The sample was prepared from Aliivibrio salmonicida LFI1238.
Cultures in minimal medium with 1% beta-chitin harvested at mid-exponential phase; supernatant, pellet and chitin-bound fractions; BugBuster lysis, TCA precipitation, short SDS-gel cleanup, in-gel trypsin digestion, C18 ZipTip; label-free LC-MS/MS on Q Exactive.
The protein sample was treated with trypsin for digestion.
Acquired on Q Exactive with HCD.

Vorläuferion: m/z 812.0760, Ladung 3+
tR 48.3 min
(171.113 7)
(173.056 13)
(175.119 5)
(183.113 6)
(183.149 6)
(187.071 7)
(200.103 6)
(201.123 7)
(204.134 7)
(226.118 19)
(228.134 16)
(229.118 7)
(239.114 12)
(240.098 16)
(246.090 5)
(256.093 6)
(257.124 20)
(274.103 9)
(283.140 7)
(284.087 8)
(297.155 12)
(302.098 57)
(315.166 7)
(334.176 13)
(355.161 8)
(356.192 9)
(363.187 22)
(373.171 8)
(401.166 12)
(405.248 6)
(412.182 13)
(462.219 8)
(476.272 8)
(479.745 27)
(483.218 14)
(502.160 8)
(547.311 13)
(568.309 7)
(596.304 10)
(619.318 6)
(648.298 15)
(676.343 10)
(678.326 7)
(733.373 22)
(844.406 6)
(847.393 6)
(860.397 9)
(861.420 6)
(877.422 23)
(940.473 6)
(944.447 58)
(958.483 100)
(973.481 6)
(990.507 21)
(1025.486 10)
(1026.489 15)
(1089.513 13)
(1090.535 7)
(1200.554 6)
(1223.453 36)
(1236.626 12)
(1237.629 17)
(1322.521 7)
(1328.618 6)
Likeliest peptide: IGYVNMAQIVQQMPQGEAISEK (0.99)
Chemical formula: C105H172N28O34S2 | Intensity explained: 42% | Taxon: Aliivibrio salmonicida | Measured neutral mass: 2433.206 Da | Stretches of unproven order: I1-G2, V4-M6, A7-Q8, V10-Q12, P14-Q15, G16-E17, S20-K22
Marked peaks: 171.11 = b2, 283.14 = PQG internal, 334.18 = b3, 356.19 = VQQ internal, 363.19 = y3, 412.18 = PQGE internal, 476.27 = y4, 479.75 = y9++, 483.22 = PQGEA internal, 547.31 = y5, 596.30 = PQGEAI internal, 678.33 = b6, 733.37 = y7, 844.41 = y8-NH3, 860.40 = b8-NH3, 877.42 = b8, 940.47 = y9-H2O, 958.48 = y9, 973.48 = b9-NH3, 990.51 = b9, 1089.51 = y10, 1200.55 = y11-NH3, 1328.62 = y12-NH3